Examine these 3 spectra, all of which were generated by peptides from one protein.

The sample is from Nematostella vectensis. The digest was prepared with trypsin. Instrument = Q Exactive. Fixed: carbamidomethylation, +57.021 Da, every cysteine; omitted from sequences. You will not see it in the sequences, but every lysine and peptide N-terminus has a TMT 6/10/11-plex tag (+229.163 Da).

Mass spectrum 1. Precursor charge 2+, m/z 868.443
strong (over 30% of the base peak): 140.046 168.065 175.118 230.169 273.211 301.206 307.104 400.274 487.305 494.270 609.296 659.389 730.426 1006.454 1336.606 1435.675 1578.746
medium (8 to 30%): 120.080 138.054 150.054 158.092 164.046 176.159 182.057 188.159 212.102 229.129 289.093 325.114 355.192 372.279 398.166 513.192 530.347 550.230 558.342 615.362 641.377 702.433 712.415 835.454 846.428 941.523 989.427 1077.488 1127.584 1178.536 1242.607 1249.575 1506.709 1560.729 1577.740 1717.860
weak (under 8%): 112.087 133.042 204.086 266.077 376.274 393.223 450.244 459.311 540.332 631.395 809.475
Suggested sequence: AVSATAPNADDTFAR
Match probability: 99%
Next best: nothing close
Peak identities: 112.087 is immonium R-NH3; 120.080 is immonium F; 158.092 is y1-NH3; 175.118 is y1; 212.102 is internal-PN; 229.129 is y2-NH3; 230.169 is intact tag; 273.211 is a1; 301.206 is b1; 372.279 is a2; 393.223 is y3; 398.166 is internal-PNAD; 400.274 is b2; 459.311 is a3; 487.305 is b3; 494.270 is y4; 513.192 is internal-PNADD; 530.347 is a4; 540.332 is b4-H2O; 558.342 is b4; 609.296 is y5; 631.395 is a5; 641.377 is b5-H2O; 659.389 is b5; 702.433 is a6; 712.415 is b6-H2O; 730.426 is b6; 809.475 is b7-H2O; 941.523 is b8; 989.427 is y9-NH3; 1006.454 is y9; 1077.488 is y10; 1127.584 is b10; 1178.536 is y11; 1242.607 is b11; 1249.575 is y12; 1336.606 is y13; 1435.675 is y14

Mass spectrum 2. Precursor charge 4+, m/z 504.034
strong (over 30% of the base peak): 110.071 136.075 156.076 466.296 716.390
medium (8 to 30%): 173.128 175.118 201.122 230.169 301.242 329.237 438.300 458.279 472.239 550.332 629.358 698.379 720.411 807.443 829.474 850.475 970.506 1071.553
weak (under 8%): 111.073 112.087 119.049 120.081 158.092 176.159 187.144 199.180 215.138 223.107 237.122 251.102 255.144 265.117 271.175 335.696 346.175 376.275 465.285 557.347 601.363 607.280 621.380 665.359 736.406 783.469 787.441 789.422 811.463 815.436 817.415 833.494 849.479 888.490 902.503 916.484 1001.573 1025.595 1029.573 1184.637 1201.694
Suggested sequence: VHYSLLTYADRPIVH
Match probability: 99%
Next best: nothing close
Peak identities: 110.071 is immonium H; 111.073 is immonium H iso1; 112.087 is immonium R-NH3; 136.075 is immonium Y; 156.076 is y1; 173.128 is internal-SL-CO; 187.144 is internal-LT-CO; 201.122 is internal-SL; 215.138 is internal-LT; 223.107 is internal-YS-CO; 230.169 is intact tag; 237.122 is internal-TY-CO; 251.102 is internal-YS; 255.144 is y2; 265.117 is internal-TY; 301.242 is a1; 329.237 is b1; 438.300 is a2; 465.285 is y4; 466.296 is b2; 601.363 is a3; 621.380 is y5; 629.358 is b3; 698.379 is b4-H2O; 716.390 is b4; 736.406 is y6; 807.443 is y7; 811.463 is b5-H2O; 829.474 is b5; 970.506 is y8; 1025.595 is b7-H2O; 1071.553 is y9; 1184.637 is y10

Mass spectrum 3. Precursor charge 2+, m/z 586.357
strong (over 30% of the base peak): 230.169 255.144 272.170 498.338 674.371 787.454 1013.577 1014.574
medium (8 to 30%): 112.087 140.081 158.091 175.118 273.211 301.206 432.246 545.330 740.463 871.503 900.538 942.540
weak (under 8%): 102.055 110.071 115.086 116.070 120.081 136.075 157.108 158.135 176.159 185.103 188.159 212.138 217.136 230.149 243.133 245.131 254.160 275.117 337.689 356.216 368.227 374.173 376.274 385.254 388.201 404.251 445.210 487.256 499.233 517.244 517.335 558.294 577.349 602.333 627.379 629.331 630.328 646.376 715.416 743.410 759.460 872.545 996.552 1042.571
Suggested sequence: AMIELIPR
Match probability: 99%
Next best: nothing close
Peak identities: 102.055 is immonium E; 112.087 is immonium R-NH3; 157.108 is y1-H2O; 158.091 is y1-NH3; 175.118 is y1; 217.136 is internal-MI-CO; 230.169 is intact tag; 243.133 is internal-IE; 245.131 is internal-MI; 254.160 is y2-H2O; 255.144 is y2-NH3; 272.170 is y2; 273.211 is a1; 301.206 is b1; 356.216 is internal-IEL; 368.227 is y3-NH3; 374.173 is internal-MIE; 385.254 is y3; 404.251 is a2; 432.246 is b2; 487.256 is internal-MIEL; 498.338 is y4; 517.335 is a3; 545.330 is b3; 577.349 is p-H2O 2+; 627.379 is y5; 646.376 is a4; 674.371 is b4; 740.463 is y6; 759.460 is a5; 787.454 is b5; 871.503 is y7; 872.545 is a6; 900.538 is b6

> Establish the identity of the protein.
VWFA domain-containing protein (NEMVEDRAFT_v1g207953, A7S7E3).